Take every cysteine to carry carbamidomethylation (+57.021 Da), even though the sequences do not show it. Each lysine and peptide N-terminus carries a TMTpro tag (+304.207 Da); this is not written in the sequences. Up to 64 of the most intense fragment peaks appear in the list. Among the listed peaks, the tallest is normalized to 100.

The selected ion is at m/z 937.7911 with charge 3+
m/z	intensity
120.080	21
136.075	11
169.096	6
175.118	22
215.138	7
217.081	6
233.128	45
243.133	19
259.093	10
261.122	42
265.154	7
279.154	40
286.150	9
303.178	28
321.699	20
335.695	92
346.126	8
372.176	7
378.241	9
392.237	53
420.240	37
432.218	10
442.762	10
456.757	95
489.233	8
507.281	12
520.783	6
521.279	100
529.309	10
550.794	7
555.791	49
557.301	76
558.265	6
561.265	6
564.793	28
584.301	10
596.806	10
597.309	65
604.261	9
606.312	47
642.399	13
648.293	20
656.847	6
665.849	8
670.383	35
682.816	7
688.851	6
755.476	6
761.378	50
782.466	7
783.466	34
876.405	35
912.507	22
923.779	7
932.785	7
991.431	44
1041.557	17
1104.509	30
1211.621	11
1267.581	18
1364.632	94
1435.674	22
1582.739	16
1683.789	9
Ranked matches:
1. DHLLEESTFAPYIDDLSEEQR	high
Modifications: only the fixed ones; Monoisotopic mass: 2810.3571 Da; Precursor mass error: -2.0 ppm; Matched intensity: 87%; Cleavages seen: 20 of 20; Protein: Reticulon-1 (RTN1, Q16799); Organism: Homo sapiens
Ions assigned: 120.080 is imm F | 136.075 is imm Y | 169.096 is AP internal | 175.118 is y(1) | 215.138 is LE-CO internal | 217.081 is ES internal | 233.128 is PY-CO internal | 243.133 is LE internal | 259.093 is EE internal | 261.122 is PY internal | 279.154 is b(2)^2 | 286.150 is y(2)-NH3 | 303.178 is y(2) | 335.695 is b(3)^2 | 346.126 is EES internal | 372.176 is LEE internal | 392.237 is b(4)^2 | 420.240 is b(1) | 432.218 is y(3) | 456.757 is b(5)^2 | 489.233 is PYID internal | 521.279 is b(6)^2 | 529.309 is a(2) | 555.791 is b(7)-H2O^2 | 557.301 is b(2) | 561.265 is y(4) | 564.793 is b(7)^2 | 604.261 is PYIDD internal | 606.312 is b(8)-H2O^2 | 648.293 is y(5) | 670.383 is b(3) | 682.816 is y(11)^2 | 688.851 is b(9)^2 | 755.476 is a(4) | 761.378 is y(6) | 783.466 is b(4) | 876.405 is y(7) | 912.507 is b(5) | 991.431 is y(8) | 1041.557 is b(6) | 1104.509 is y(9) | 1211.621 is b(8)-H2O | 1267.581 is y(10) | 1364.632 is y(11) | 1435.674 is y(12) | 1582.739 is y(13) | 1683.789 is y(14)

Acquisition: Sample species: Homo sapiens. Experimental condition: run type: fraction series; material: spinal cord tissue; extract: high-pH reversed-phase peptide fraction; fraction: 43. The sample was digested using trypsin. Note that the data were acquired on Orbitrap Astral with HCD fragmentation.